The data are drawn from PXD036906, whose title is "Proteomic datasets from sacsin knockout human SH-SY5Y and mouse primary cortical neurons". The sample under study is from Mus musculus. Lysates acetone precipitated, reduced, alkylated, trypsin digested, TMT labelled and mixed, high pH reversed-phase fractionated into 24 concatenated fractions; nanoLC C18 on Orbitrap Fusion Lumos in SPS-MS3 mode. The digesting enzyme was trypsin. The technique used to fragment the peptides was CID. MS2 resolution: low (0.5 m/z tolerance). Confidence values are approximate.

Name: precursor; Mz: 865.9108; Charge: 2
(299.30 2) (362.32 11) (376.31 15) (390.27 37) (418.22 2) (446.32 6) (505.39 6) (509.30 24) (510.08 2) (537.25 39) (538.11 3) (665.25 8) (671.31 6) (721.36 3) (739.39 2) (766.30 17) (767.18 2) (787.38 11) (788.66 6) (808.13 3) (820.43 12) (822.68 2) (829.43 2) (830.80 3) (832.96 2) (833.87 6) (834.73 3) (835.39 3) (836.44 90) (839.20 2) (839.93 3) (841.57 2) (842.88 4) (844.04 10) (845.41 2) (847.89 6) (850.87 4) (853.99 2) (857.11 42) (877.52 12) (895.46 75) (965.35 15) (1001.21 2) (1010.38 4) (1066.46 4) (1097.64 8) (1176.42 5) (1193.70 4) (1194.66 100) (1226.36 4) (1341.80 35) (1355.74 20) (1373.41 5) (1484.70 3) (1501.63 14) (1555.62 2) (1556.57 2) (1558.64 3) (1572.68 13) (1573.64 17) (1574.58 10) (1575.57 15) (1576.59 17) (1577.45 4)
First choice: (tmt)-C(cam)FPSDETC(cam)EK(tmt) (confidence 0.99)
Formula: C67[13C]8H117N15[15N]2O25S2; Calculated mass: 1729.8057 Da; Precursor mass error: +0.8 ppm; Intensity explained: 73%; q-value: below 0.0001; Source protein: WD repeat-containing protein 44 (Wdr44, Q6NVE8); Protein positions: 140-149; Taxon: Mus musculus; Measured neutral mass: 1729.807 Da
Peak identities:
376.31  y1
505.39  y2
665.25  y3
766.30  y4
895.46  y5
1010.38  y6
1097.64  y7
1194.66  y8
1341.80  y9
671.31  y9^2+
390.27  b1
537.25  b2
721.36  b4
836.44  b5
965.35  b6
1066.46  b7
1226.36  b8
1355.74  b9
877.52  y5-18
362.32  a1
509.30  a2
857.11  parent-18^2+
538.11  b2 isotope
767.18  y4 isotope